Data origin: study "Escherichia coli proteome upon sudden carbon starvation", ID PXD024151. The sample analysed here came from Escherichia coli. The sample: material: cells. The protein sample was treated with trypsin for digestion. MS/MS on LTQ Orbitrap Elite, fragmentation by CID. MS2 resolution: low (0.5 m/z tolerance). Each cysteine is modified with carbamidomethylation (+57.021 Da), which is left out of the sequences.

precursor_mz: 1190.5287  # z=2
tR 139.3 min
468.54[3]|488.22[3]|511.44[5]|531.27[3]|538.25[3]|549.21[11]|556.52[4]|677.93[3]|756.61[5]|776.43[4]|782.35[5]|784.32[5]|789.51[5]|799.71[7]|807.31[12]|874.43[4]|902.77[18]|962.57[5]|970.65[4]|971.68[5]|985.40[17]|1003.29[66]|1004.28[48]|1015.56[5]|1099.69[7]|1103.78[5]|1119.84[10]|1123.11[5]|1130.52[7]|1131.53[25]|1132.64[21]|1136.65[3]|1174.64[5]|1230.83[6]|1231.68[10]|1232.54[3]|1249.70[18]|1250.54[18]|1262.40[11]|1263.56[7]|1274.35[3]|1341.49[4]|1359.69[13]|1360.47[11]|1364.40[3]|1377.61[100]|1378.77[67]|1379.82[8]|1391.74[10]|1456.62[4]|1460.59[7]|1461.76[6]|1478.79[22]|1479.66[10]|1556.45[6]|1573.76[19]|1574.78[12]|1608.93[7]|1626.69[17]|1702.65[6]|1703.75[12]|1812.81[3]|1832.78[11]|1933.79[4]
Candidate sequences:
- (-17.03)-QKLDTWFSEMQPVEETQDGE, probability 0.90
Calculated mass: 2379.0213 Da
Intensity explained: 71%
Protein match: Probable GTP-binding protein EngB (engB, P0A6P7)
Species: Escherichia coli
Order taken from the database: Q1-F7, P12-V13, T16-E20
Fragment annotation: 549.21 -> y5; 807.31 -> y7; 1003.29 -> y9; 1131.53 -> y10; 1262.40 -> y11; 1391.74 -> y12; 1478.79 -> y13; 1249.70 -> b10; 1377.61 -> b11; 1573.76 -> b13; 1702.65 -> b14; 531.27 -> y5-H2O; 985.40 -> y9-H2O; 1460.59 -> y13-H2O; 971.68 -> b8-H2O; 1231.68 -> b10-H2O; 1359.69 -> b11-H2O; 1456.62 -> b12-H2O; 874.43 -> a7; 1004.28 -> y9 isotope; 1132.64 -> y10 isotope; 1250.54 -> b10 isotope; 1263.56 -> y11 isotope; 1378.77 -> b11 isotope; 1461.76 -> y13-H2O isotope; 1479.66 -> y13 isotope; 1574.78 -> b13 isotope